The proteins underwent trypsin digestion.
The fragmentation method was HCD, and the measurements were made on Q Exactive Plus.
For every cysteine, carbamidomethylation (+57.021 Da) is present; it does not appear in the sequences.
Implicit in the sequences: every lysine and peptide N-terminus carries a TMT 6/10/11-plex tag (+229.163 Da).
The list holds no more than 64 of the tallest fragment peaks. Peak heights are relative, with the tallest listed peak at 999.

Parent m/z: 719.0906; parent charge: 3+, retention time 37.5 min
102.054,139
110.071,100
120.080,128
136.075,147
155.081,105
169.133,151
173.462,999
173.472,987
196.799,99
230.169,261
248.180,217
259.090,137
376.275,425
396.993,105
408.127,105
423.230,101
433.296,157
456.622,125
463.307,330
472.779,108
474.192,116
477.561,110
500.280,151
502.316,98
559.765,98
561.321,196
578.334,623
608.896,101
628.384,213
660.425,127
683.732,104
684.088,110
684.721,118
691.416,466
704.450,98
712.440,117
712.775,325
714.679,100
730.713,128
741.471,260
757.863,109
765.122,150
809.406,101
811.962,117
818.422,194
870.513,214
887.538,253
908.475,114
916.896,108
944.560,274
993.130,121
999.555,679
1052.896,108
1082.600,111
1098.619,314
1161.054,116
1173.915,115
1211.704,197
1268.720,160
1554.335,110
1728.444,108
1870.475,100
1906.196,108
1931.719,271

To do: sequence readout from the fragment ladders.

The precursor m/z of 719.0906 at charge 3+ translates to a neutral mass of 2154.250 Da.

In the y series, reading runs from the C-terminus and begins at water plus a proton (19.018):
y1 376.275: +357.257 = K(+229.16)
y2 463.307: +87.032 = S
y3 578.334: +115.027 = maybe D
y4 691.416: +113.082 = L/I
y6 887.538: +196.122 = maybe P + V; order not shown
y7 944.560: +57.022 = G
The gap from the last y ion to the whole peptide (MH+) is 1210.70, which corresponds to a gap, not read here

Stepping through the b ions from the N-terminus, beginning from a proton (1.007):
b ion 628.384: +627.377 = a gap, not read here
b ion 741.471: +113.087 = L/I
b ion 870.513: +129.042 = E
b ion 999.555: +129.042 = E
b ion 1098.619: +99.064 = V
b ion 1211.704: +113.085 = L/I
b ion 1268.720: +57.016 = G

Result: [gap 627.377]LEEVLG[gap 196.122]L[gap 115.027]SK, incomplete where a mass is shown. Read L as L or I.

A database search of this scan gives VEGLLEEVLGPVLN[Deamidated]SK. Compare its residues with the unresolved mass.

627.377 Da is [TMT6plex]-VEGL, whose residues add up to 627.379.
196.122 Da is PV, whose residues add up to 196.121.
115.027 Da is N[Deamidated], whose residues add up to 115.027.
The peptide's calculated mass is 2154.255 Da.

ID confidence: secure
Fragment ions:
102.054 imm(E)
230.169 cleaved tag
376.275 y1
463.307 y2
472.779 y7^2+
578.334 y3
628.384 b4
691.416 y4
741.471 b5
870.513 b6
887.538 y6
944.560 y7
999.555 b7
1098.619 b8
1211.704 b9
1268.720 b10